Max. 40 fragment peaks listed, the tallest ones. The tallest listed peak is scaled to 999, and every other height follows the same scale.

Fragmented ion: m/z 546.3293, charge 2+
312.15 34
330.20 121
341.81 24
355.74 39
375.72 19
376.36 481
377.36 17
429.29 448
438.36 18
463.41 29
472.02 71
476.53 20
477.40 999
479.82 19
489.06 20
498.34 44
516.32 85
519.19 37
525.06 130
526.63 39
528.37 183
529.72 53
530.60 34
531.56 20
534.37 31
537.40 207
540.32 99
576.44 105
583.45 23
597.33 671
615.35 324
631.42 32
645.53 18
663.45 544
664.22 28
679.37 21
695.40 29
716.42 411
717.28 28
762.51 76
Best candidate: VEISSLSK[TMT6plex]
Certainty: high, 90%
Modified residues: a TMT 6/10/11-plex tag on K8; Molecular formula: C45[13C]4H87N10[15N]O16; Explained intensity: 43%; Bond coverage: 4 of 7; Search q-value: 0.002; Protein: Golgin subfamily A member 4 (GOLGA4, Q13439); Residues: 1367-1374; Order not fixed by the main ion series: V1-S4
Peak assignments:
* 376.36 = y1
* 377.36 = y1 isotope
* 429.29 = b4
* 463.41 = y2
* 498.34 = b5-H2O
* 516.32 = b5
* 537.40 = parent-H2O++
* 576.44 = y3
* 663.45 = y4
* 716.42 = b7
* 717.28 = b7 isotope

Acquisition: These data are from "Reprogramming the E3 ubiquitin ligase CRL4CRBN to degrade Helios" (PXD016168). Derived from Homo sapiens. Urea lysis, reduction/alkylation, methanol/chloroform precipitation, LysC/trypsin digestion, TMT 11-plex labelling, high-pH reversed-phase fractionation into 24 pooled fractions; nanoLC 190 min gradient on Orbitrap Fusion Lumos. Conditions of this sample: run type: fraction series; strain: Jurkat; material: cells; health: T-cell acute lymphoblastic leukemia cell line; time: 4 hours; tmt channels: vehicle (DMSO) x3, ALV1 1 µM, ALV2 1 µM; fraction: 12. Digestion protease: trypsin. Peptides were fragmented with CID and the spectra were recorded on Orbitrap Fusion Lumos. MS2 resolution: low (0.5 m/z tolerance).